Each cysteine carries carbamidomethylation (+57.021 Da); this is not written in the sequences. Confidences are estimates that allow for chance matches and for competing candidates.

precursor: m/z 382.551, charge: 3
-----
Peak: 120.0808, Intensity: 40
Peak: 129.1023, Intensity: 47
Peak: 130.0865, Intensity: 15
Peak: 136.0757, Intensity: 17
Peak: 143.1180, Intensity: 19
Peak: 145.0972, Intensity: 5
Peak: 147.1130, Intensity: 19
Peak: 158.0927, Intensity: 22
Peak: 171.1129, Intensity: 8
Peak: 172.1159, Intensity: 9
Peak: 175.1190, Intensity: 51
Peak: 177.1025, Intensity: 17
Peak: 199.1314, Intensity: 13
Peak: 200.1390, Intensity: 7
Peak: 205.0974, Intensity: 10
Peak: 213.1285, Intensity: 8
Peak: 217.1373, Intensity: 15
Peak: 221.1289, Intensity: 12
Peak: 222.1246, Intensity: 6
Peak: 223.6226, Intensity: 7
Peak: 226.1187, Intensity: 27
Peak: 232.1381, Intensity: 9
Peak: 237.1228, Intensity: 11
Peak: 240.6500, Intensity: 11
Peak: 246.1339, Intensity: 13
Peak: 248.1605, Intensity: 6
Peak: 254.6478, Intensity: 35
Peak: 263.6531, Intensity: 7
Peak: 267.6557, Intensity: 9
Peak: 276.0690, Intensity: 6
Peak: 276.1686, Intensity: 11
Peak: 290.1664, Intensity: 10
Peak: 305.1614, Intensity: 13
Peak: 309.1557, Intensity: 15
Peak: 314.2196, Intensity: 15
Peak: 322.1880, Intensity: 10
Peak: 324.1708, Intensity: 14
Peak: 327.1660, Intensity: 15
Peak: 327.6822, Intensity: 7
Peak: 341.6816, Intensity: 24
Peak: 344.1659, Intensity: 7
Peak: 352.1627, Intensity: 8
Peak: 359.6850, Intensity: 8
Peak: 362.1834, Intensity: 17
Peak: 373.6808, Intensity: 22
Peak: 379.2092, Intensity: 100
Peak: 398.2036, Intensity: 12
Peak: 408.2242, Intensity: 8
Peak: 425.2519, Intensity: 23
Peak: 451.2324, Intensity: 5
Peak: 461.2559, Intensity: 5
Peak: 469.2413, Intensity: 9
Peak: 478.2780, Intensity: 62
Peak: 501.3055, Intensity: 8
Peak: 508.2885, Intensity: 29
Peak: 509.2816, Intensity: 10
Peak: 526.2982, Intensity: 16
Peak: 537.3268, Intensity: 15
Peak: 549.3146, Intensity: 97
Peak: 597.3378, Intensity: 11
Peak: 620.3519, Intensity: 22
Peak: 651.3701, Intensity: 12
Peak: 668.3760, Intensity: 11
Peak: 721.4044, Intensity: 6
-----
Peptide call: KAPQTAAVGFR 99%
Modified residues: none
Intensity explained: 66%
Bond coverage: 9 of 10
From protein: PCI domain-containing protein (101746211, A0A8R2AR52)
Protein positions: 275-285
Species: Bombyx mori
Stretches of unproven order: P3-Q4
Identified fragments:
175.1190,y1
322.1880,y2
379.2092,y3
478.2780,y4
549.3146,y5
620.3519,y6
721.4044,y7
509.2816,y10(2+)
200.1390,b2
425.2519,b4
213.1285,b4(2+)
526.2982,b5
263.6531,b5(2+)
597.3378,b6
668.3760,b7
158.0927,y1-17
305.1614,y2-17
362.1834,y3-17
461.2559,y4-17
408.2242,b4-17
508.2885,b5-18
254.6478,b5-18(2+)
290.1664,b6-18(2+)
143.1180,int(AV-28)
171.1129,int(AV)
177.1025,int(GF-28)
205.0974,int(GF)
226.1187,int(PQ)
309.1557,int(PQT-18)
327.1660,int(PQT)
398.2036,int(APQT)
469.2413,int(PQTAA)
120.0808,imm(F)

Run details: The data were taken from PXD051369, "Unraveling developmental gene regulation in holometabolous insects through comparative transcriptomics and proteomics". The sample was taken from Bombyx mori. The sample: material: whole animal; time: egg, freshly laid (white); stage: egg. Proteolysis was carried out with trypsin. The peptide ions were fragmented by HCD; the mass spectrometer was Orbitrap Exploris 480.